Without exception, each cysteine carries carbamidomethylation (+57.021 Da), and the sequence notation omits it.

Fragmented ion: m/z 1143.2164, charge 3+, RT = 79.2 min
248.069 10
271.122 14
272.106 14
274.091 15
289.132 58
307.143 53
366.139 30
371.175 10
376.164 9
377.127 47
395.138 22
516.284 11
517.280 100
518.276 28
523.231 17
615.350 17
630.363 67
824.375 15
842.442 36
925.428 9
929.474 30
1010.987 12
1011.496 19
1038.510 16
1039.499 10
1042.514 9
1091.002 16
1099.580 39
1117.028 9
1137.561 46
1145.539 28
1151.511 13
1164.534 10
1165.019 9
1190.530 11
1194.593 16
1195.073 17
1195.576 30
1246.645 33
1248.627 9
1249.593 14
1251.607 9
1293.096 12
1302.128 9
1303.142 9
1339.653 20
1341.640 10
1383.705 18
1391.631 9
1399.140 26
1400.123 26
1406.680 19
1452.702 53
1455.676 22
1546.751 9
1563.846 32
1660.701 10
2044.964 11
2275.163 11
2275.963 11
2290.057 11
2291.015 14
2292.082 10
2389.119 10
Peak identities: y(2) +CK = 307.14; y(4) +PI = 517.28; y(5) +L = 630.36; y(7) +PD = 842.44; y(8) +S = 929.47; y(10) +GL = 1099.58; y(11) +F = 1246.65; y(12) +H = 1383.71; y(13) +Y = 1546.75; y(17)++ = 1010.99; y(19)++ +PN(+0.98) = 1117.03; y(20) +G = 2290.06; y(20)++ = 1145.54; y(21) +V = 2389.12; y(21)++ = 1195.07; y(22)++ +I = 1251.61; y(23)++ +T = 1302.13; y(26)++ +PGF = 1452.70; y(27)+++ +K = 1011.50; b(3) +FSC = 395.14; b(4) +K = 523.23; b(7) +PGF = 824.38; b(8) +T = 925.43; b(9) +I = 1038.51; b(10) +V = 1137.56; b(11) +G = 1194.59; b(13) +PN(+0.98) = 1406.68; b(19)++ = 1091.00; b(20)++ +F = 1164.53; b(22)++ +GL = 1249.59; b(23)++ +S = 1293.10; b(24)++ +P = 1341.64; b(25)++ +D = 1399.14; b(26)++ +L = 1455.68; y(2)-H2O = 289.13; b(3)-H2O = 377.13; int. SC = 248.07; int. PIC = 371.18; int. SCK = 376.16; int. PGFTI = 516.28; int. PGFTIV = 615.35; y(21)++ isotope = 1195.58
Proposed sequence: FSCKPGFTIVGPN(+0.98)SVQCYHFGLSPDLPICK with an M+1 precursor
Confidence: high, 90%
Alternative assignments: -
Mods: deamidation on N13
Chemical formula: C155H232N38O44S3
Theoretical neutral mass: 3425.6247 Da
Source protein: Complement factor H (CFH, P08603)
Protein positions: 595-624
Organism: Homo sapiens
Observed mass: 3426.627 Da (M+1 peak)
Order not shown by the fragments: F1-C3, P5-F7, P12-N13, S14-C17, G21-L22, P27-I28, C29-K30

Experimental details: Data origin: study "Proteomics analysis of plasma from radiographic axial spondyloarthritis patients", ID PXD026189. The sample derives from Homo sapiens. Plasma depleted of six abundant proteins (Hu6 affinity cartridge), short SDS-PAGE migration, single band excised, trypsin digestion, label-free LC-MS/MS on Q Exactive HF. Experimental condition: material: depleted plasma; treatment: adalimumab; clinical group: axial spondyloarthritis, non-responder. Digest: trypsin. Acquisition instrument: Q Exactive HF.